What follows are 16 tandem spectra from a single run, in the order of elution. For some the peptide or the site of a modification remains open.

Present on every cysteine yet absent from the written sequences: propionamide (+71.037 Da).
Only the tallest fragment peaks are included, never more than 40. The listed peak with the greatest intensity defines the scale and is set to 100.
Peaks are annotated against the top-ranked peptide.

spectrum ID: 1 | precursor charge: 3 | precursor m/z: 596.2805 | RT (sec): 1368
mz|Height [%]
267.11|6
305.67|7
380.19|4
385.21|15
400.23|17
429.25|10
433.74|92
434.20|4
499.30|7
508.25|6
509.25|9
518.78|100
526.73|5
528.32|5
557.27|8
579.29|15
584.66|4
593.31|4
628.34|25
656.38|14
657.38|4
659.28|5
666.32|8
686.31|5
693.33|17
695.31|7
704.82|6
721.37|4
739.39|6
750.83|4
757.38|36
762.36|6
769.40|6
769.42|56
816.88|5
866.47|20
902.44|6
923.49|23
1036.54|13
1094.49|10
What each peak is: y3 400.23; y4 499.30; y5 628.34; y6 757.38; y8 1094.49; b2 267.11; b3 380.19; b4 508.25; b5 579.29; b6 693.33; b7++ 434.20; y5-H2O++ 305.67; y7-H2O 902.44; y11-H2O++ 695.31; y13-NH3++ 816.88
Putative IDs: {"HELQANCYEEVKD[Dehydrated]R": "85%", "none of these": "15%"}
PTMs: dehydration on D13
Mass error: +5.2 ppm
Bonds covered: 10 of 13
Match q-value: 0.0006
Neutral mass: 1785.820 Da

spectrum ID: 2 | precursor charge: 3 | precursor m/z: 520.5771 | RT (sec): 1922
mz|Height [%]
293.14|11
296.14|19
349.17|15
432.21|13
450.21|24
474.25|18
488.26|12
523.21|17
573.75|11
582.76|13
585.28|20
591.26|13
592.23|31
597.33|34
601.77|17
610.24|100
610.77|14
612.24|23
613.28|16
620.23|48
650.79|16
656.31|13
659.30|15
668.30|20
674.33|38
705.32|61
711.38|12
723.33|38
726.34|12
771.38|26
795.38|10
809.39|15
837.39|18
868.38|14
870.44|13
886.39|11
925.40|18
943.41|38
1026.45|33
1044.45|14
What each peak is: none
Putative IDs: unknown
Neutral mass: 1558.709 Da

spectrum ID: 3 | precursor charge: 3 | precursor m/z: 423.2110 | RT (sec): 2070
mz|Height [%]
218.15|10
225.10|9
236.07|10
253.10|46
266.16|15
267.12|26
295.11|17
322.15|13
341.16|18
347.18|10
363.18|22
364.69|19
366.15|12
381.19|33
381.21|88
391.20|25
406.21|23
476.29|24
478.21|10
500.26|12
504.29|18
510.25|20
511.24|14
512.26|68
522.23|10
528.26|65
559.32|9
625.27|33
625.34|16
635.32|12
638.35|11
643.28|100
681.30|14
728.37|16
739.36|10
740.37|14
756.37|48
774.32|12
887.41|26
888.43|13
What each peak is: y2 218.15; y3 381.21; y4 512.26; y5 625.34; y6 740.37; b2 253.10; b3 381.19; b4 528.26; b5 643.28; b5++ 322.15; b6 756.37; b7 887.41; b3-H2O 363.18; b4-H2O 510.25; b5-H2O 625.27; a2 225.10; a4 500.26; a6 728.37; int(HK) 266.16; int(MY-CO) 267.12; int(MY) 295.11; int(MYA) 366.15; int(KFD) 391.20; int(KFDL) 504.29
Putative IDs: {"DHKFDLMYAK": "99%"}
PTMs: none
Mass error: +3.5 ppm
Bonds covered: 7 of 9
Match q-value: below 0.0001
Neutral mass: 1266.611 Da

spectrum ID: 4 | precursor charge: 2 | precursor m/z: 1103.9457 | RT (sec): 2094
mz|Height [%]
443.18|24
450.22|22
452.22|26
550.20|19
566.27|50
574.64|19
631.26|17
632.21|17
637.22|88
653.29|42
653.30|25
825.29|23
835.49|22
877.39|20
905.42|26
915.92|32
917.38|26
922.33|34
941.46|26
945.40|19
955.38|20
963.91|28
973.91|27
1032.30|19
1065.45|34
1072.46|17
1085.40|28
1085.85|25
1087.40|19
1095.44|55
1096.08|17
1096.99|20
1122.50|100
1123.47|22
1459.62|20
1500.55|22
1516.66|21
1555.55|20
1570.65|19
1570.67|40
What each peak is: y4 452.22; y6 566.27; y7 653.30; y13 1065.45; y14 1122.50; y19 1570.67; b6 637.22; b10 922.33; b11 1085.40; y23-H2O++ 963.91; prec-NH3++ 1095.44
Putative IDs: {"N[Deamidated]M[Oxidation]GGPYGGGNYGPGGSGGSGGYGGR": "65%", "N[Deamidated]MGGP[Oxidation]YGGGNYGPGGSGGSGGYGGR": "10%", "NM[Oxidation]GGPYGGGN[Deamidated]YGPGGSGGSGGYGGR": "5%", "none of these": "20%"}
The doubt is over which residue is modified.
Neutral mass: 2205.877 Da

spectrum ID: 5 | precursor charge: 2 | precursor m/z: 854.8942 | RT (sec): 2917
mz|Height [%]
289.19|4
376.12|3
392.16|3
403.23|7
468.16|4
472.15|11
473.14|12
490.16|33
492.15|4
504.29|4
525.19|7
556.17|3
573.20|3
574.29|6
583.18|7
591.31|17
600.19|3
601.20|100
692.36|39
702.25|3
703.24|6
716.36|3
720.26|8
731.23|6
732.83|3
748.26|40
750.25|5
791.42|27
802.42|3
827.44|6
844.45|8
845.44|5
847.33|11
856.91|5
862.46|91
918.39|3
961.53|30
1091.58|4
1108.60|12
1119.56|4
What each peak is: y3 289.19; y4 403.23; y6 591.31; y7 692.36; y8 791.42; y9 862.46; y10 961.53; y11 1108.60; b3 376.12; b4 490.16; b5 601.20; b6 748.26; b7 847.33; y9-H2O 844.45; y9-NH3 845.44; y11-NH3 1091.58; b4-H2O 472.15; b4-NH3 473.14; b5-H2O 583.18; b6-NH3 731.23; a5 573.20; a6 720.26
Putative IDs: {"MDENE[Dehydrated]FVAVTSTNAAK": "85%", "none of these": "15%"}
PTMs: dehydration on E5
Mass error: -2.1 ppm
Bonds covered: 10 of 15
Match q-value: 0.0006
Neutral mass: 1707.774 Da

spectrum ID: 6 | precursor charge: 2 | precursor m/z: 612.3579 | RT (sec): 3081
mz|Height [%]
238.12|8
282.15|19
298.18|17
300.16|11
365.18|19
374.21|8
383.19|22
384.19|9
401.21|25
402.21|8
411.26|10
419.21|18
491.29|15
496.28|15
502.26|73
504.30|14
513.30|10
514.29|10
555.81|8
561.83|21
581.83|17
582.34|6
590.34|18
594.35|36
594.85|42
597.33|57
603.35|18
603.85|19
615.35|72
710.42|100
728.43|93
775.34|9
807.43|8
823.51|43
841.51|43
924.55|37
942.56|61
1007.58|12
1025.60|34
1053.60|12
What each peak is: y3 401.21; y4 502.26; y5 615.35; y6 728.43; y7 841.51; y8 924.55; y9 1025.60; y9++ 513.30; y10++ 561.83; b3 300.16; b4 383.19; b5 496.28; y3-NH3 384.19; y5-H2O 597.33; y6-H2O 710.42; y9-H2O 1007.58; y9-H2O++ 504.30; b3-H2O 282.15; b4-H2O 365.18; prec-H2O++ 603.35; int(TT[Dehydrated]I) 298.18; prec-H2O++ iso1 603.85
Putative IDs: {"TPTT[Dehydrated]ILLTPER": "70%", "TPT[Dehydrated]TILLTPER": "10%", "none of these": "20%"}
The doubt is over which residue is modified.
Neutral mass: 1222.701 Da

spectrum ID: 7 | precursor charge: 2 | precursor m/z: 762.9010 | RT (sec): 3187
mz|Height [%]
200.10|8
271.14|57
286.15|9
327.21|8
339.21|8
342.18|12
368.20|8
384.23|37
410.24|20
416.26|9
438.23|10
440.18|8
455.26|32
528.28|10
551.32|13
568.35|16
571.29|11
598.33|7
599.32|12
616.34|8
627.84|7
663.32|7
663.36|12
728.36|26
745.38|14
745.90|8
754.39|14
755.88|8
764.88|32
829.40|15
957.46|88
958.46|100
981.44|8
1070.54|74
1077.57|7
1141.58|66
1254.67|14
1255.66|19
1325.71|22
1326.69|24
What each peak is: y3 416.26; y5 616.34; y6 745.38; y8 957.46; y9 1070.54; y10 1141.58; y10++ 571.29; y11 1254.67; y11++ 627.84; y12 1325.71; y12++ 663.36; b2 200.10; b3 271.14; b4 384.23; b5 455.26; b6 568.35; y2-NH3 286.15; y4-NH3 528.28; y5-H2O 598.33; y5-NH3 599.32; y6-NH3 728.36; b5-NH3 438.23; b6-NH3 551.32; prec-NH3++ 754.39; y8 iso1 958.46
Putative IDs: {"AQALAIET[Dehydrated]EAELQR": "50%", "AQALAIE[Dehydrated]TEAELQR": "35%"}
The doubt is over which residue is modified.
Neutral mass: 1523.787 Da

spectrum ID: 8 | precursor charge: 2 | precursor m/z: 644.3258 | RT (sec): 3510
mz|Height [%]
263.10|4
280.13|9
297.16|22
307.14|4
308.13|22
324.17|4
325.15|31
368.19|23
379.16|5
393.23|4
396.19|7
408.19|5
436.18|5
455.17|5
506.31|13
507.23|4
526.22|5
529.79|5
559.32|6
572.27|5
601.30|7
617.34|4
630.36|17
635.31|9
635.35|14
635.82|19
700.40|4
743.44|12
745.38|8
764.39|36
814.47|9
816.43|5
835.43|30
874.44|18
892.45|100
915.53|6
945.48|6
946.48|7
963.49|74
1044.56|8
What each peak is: y3 393.23; y4 506.31; y5 635.35; y6 764.39; y7 835.43; y8 892.45; y9 963.49; b3 325.15; b4 396.19; y5-H2O 617.34; y8-H2O 874.44; y9-H2O 945.48; y10-H2O++ 529.79; b3-H2O 307.14; b3-NH3 308.13; b4-NH3 379.16; b5-NH3 436.18; a3 297.16; a4 368.19; prec-H2O++ 635.31
Putative IDs: {"NN[Ammonia-loss]LAGAEELFAR": "35%", "N[Ammonia-loss]NLAGAEELFAR": "35%", "none of these": "30%"}
The doubt is over which residue is modified.
Neutral mass: 1286.637 Da

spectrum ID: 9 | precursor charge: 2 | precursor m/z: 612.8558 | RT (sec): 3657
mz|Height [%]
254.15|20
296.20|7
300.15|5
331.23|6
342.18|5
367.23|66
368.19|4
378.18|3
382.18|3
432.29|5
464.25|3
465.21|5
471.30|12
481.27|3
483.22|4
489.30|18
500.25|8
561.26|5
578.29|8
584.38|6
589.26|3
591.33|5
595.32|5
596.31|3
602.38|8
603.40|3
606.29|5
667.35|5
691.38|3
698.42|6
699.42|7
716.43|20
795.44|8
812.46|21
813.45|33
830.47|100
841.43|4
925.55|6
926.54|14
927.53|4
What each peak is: none
Putative IDs: not identified
Neutral mass: 1223.697 Da

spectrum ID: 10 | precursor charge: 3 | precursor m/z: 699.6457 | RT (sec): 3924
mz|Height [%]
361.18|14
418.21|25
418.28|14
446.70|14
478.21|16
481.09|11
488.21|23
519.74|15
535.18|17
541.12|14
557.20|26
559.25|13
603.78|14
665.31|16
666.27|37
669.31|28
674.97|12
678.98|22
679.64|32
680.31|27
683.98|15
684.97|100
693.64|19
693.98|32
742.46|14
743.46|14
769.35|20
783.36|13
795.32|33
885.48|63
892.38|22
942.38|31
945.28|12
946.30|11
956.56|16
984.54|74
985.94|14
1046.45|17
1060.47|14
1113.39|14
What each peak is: none
Putative IDs: no reliable match
Neutral mass: 2095.915 Da

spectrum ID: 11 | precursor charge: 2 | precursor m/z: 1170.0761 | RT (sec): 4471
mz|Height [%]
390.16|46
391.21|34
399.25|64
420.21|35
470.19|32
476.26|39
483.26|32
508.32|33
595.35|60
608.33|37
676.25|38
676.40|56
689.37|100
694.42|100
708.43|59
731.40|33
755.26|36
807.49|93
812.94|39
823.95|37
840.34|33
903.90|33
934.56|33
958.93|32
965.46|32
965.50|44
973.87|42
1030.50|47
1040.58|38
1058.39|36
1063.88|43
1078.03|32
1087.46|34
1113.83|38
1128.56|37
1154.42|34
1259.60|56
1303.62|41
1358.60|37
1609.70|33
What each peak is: y3 420.21; y6 689.37; y14 1358.60; y21++ 1078.03; b6 595.35; b7 694.42; b8 807.49; b7-H2O 676.40
Putative IDs: {"SPPTVLVICGPGNN[Deamidated]GGDGLVCAR": "70%", "SPPTVLVICGPGN[Deamidated]NGGDGLVCAR": "10%", "none of these": "20%"}
The doubt is over which residue is modified.
Neutral mass: 2338.138 Da

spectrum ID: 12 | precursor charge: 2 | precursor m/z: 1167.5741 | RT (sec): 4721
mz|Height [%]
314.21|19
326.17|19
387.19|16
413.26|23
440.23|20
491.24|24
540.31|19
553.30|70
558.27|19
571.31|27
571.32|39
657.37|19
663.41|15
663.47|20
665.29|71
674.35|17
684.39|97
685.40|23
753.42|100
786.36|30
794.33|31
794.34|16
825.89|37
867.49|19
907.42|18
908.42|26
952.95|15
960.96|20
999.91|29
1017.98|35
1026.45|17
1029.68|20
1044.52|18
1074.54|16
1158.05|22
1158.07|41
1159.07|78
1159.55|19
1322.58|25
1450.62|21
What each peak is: y4 491.24; y5 665.29; y6 794.33; y7 907.42; y10 1322.58; y11 1450.62; y13++ 825.89; y17++ 1017.98; y18++ 1074.54; b6 571.31; b7 684.39; y8-H2O 1026.45; y16-NH3++ 952.95; b6-H2O 553.30; b8-H2O 753.42; prec-NH3++ 1159.07; int(LLS) 314.21
Putative IDs: {"DALLSALSIQN[Deamidated]YHLECNETK": "90%"}
PTMs: deamidation on N11
Mass error: +5.4 ppm
Bonds covered: 10 of 19
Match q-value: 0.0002
Neutral mass: 2333.134 Da

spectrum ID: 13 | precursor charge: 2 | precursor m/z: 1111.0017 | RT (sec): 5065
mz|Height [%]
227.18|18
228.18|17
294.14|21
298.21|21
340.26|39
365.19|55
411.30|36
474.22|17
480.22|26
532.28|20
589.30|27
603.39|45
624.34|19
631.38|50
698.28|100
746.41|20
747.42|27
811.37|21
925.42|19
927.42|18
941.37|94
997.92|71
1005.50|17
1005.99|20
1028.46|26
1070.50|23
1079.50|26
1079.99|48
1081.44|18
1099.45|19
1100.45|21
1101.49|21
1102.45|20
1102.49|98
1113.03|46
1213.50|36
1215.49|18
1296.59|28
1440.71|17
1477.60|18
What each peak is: y2 294.14; y3 365.19; y4 480.22; y5 698.28; y6 811.37; y7 925.42; y8 1099.45; y9 1213.50; y15++ 941.37; y16++ 997.92; b3 340.26; b4 411.30; b6 631.38; b7 746.41; b11 1296.59; y8-H2O 1081.44; a6 603.39; prec-NH3++ 1102.49; int(LLA) 298.21; y8 iso1 1100.45
Putative IDs: {"LLLAGYDDFNCNIW[Dioxidation]DAM[Oxidation]K": "90%"}
PTMs: dioxidation on W14 and oxidation on M17
Mass error: +0.9 ppm
Bonds covered: 13 of 17
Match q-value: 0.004
Neutral mass: 2219.989 Da

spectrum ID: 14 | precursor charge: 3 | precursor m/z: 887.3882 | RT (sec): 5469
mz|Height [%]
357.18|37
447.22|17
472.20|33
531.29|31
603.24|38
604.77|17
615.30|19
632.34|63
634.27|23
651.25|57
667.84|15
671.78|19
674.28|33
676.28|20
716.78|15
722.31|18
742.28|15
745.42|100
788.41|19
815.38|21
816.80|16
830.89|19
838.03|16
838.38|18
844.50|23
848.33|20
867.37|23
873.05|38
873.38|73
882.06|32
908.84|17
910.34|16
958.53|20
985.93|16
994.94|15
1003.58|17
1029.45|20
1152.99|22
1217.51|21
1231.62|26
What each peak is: y4 531.29; y5 632.34; y6 745.42; y7 844.50; y8 958.53; y19++ 1029.45; b3 357.18; b4 472.20; b5 603.24; b6 674.28; b7 848.33; y5-NH3 615.30; y11-NH3++ 634.27
Putative IDs: {"LNEDMACSVAGITSDANVLTNELR with an iron(III) ion in place of three protons (+52.911 Da); the site is not settled": "40%", "none of these": "60%"}
Neutral mass: 2659.143 Da

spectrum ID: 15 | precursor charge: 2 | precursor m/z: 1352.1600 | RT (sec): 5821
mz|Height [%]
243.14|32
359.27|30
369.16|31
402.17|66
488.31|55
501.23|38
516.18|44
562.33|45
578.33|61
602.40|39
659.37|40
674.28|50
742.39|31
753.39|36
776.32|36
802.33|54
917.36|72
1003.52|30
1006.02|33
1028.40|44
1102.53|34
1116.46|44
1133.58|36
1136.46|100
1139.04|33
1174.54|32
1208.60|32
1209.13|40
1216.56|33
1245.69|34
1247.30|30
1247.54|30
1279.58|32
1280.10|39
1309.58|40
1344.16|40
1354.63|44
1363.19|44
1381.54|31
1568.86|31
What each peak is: y3 359.27; y4 488.31; y14 1568.86; b4 402.17; b5 501.23; b8 802.33; b12-H2O 1116.46
Putative IDs: {"DATNVGDEGGFAPNILENSEALELVK as its M+1 isotope": "45%", "none of these": "55%"}
Neutral mass: 2702.305 Da (M+1 peak)

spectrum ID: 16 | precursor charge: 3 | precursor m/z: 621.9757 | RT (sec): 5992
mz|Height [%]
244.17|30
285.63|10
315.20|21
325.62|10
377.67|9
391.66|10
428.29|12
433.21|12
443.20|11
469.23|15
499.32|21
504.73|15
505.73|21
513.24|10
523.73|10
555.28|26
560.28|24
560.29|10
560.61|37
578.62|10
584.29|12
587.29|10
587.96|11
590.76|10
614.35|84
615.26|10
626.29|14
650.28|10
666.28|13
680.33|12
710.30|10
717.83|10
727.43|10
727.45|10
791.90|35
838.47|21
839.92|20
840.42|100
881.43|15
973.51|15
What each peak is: y2 244.17; y3 315.20; y4 428.29; y5 499.32; y6 614.35; y7 727.45; y15++ 839.92; b7 727.43; y8-H2O 838.47
Putative IDs: {"NAPAIIFIDELDAIAPK plus an iron(III) ion in place of three protons (+52.911 Da), site not determined": "40%", "none of these": "60%"}
Neutral mass: 1862.905 Da

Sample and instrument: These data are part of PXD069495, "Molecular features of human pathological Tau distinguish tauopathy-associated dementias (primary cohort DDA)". The specimen is from Homo sapiens. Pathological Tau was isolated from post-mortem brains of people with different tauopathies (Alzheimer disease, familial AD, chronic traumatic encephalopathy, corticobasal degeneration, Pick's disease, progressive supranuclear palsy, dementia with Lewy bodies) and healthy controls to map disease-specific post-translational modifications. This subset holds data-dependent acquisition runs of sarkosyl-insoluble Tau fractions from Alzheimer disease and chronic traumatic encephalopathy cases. Experimental condition: material: cerebral cortex; clinical group: chronic traumatic encephalopathy; extract: sarkosyl-insoluble fraction. Digested with trypsin. Acquisition instrument: timsTOF Pro.